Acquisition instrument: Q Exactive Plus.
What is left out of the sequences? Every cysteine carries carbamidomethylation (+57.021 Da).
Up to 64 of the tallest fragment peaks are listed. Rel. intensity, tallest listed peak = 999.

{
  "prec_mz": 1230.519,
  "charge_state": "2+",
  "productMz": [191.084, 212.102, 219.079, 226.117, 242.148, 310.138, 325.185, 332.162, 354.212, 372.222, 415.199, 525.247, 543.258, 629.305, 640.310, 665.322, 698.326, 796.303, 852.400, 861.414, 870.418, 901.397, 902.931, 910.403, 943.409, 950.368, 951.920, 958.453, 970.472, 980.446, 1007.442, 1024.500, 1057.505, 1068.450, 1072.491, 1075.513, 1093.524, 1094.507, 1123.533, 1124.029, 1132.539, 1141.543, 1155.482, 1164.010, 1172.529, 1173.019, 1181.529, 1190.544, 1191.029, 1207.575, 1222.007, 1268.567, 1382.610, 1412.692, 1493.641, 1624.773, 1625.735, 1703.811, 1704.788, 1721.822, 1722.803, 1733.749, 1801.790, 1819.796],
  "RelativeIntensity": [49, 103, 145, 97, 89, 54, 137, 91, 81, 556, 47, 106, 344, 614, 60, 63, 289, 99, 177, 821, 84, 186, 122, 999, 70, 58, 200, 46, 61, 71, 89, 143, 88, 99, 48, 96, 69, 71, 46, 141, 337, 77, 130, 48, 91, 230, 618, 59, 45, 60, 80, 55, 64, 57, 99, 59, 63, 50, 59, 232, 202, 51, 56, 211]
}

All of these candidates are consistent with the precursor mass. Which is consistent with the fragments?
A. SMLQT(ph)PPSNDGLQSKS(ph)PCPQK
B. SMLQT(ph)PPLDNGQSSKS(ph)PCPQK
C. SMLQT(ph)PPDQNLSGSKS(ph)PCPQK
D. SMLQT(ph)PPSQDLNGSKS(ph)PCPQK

SMLQT(ph)PPDQNLSGSKS(ph)PCPQK, listed as C. Matched b and y ions stand at 9 for A, 9 for B, 12 for C and 10 for D.

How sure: near certain, 99%
What each peak is:
a2: 191.084
b2: 219.079
int. PQ: 226.117
int. LQ: 242.148
int. PPD: 310.138
b3: 332.162
y3-H2O: 354.212
y3: 372.222
b5-H3PO4: 543.258
y5: 629.305
b6-H3PO4: 640.310
int. PPDQNL: 665.322
y6-H3PO4: 698.326
y6: 796.303
y16-H3PO4 2+: 861.414
y16-H2O 2+: 901.397
y16 2+: 910.403
b8: 950.368
y17-H3PO4 2+: 951.920
y9-H3PO4: 970.472
b9-H3PO4: 980.446
y10-H3PO4: 1057.505
y9: 1068.450
y19-H3PO4 2+: 1072.491
y10: 1155.482
precursor-H3PO4 2+: 1181.529
b11-H3PO4: 1207.575
precursor-NH3 2+: 1222.007
y11: 1268.567
y12: 1382.610
y13-H3PO4: 1412.692
y13-NH3: 1493.641
y15-H3PO4: 1624.773
y16-H3PO4: 1721.822
y16-H3PO4 isotope: 1722.803
b16-H3PO4: 1733.749
y16-H2O: 1801.790
y16: 1819.796